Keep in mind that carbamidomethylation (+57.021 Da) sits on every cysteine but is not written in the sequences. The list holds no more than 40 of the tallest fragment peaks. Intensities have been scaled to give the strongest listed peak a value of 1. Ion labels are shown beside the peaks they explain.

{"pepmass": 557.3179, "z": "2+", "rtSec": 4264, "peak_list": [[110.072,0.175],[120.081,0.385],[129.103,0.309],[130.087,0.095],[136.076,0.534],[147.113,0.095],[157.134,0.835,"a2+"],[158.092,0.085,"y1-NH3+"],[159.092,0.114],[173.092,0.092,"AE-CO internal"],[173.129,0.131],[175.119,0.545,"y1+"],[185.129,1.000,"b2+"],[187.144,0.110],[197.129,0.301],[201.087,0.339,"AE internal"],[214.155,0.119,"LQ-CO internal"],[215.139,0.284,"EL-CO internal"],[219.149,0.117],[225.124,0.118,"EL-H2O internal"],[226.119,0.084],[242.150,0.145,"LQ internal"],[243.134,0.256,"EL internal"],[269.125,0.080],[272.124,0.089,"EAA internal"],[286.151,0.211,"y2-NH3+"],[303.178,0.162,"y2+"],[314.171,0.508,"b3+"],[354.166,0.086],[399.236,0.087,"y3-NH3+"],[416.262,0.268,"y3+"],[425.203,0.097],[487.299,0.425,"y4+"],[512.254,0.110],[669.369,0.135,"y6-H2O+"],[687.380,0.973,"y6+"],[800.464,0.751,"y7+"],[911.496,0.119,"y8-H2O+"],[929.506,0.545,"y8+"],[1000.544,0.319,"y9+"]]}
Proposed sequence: LAELEAALQR [0.99]
Theoretical neutral mass: 1112.6190 Da; Explained intensity: 75%; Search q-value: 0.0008; Source protein: Keratin, type II cytoskeletal 8 (Krt8, P11679); Species: Mus musculus; Neutral mass: 1112.621 Da; Residues whose order the peaks leave open: E5-A6

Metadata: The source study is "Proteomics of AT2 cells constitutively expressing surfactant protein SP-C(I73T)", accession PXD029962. Biological source: Mus musculus. Experimental condition: strain: C57BL/6J; material: isolated lung alveolar type 2 cells; genotype: Sftpc I73T knock-in (I73T/CreERT). The sample was digested using trypsin. Spectra were recorded on Q Exactive HF using HCD fragmentation.